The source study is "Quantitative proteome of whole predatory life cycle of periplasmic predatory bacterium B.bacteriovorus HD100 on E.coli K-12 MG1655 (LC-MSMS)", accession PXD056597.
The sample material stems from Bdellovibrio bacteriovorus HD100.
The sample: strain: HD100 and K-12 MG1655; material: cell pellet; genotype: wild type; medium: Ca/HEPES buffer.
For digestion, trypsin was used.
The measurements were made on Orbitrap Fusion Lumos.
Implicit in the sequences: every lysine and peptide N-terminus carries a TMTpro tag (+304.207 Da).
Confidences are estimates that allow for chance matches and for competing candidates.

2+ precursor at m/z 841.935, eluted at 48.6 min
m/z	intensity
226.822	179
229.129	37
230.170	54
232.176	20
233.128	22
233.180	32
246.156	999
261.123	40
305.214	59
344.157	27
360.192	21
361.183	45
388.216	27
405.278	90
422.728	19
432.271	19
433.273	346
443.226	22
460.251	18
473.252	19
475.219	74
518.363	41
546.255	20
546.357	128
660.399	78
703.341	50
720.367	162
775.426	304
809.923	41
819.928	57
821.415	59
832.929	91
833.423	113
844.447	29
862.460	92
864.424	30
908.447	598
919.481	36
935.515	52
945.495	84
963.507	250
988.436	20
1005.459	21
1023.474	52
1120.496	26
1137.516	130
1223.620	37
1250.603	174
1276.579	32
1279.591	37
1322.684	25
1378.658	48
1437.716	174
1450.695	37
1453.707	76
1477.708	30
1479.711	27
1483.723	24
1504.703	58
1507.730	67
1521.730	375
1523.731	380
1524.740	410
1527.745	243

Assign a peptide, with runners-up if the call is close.
QINDSTPYVDAR
Posterior probability: 99%

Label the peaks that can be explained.
229.129,y2-17
233.128,int(PY-28)
246.156,y2
261.123,int(PY)
305.214,cleaved tag
344.157,y3-17
360.192,int(PYV)
361.183,y3
405.278,a1
433.273,b1
443.226,y4-17
460.251,y4
475.219,int(PYVD)
518.363,a2
546.255,int(PYVDA)
546.357,b2
660.399,b3
703.341,y6-17
720.367,y6
775.426,b4
821.415,y7
832.929,precursor-18^2
833.423,precursor-17^2
844.447,b5-18
862.460,b5
908.447,y8
935.515,a6
945.495,b6-18
963.507,b6
1005.459,y9-18
1023.474,y9
1120.496,y10-17
1137.516,y10
1223.620,b8
1250.603,y11
1322.684,b9
1437.716,b10

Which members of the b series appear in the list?
b1, b2, b3, b4, b5, b6, b8, b9 and b10.

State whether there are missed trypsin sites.
Zero.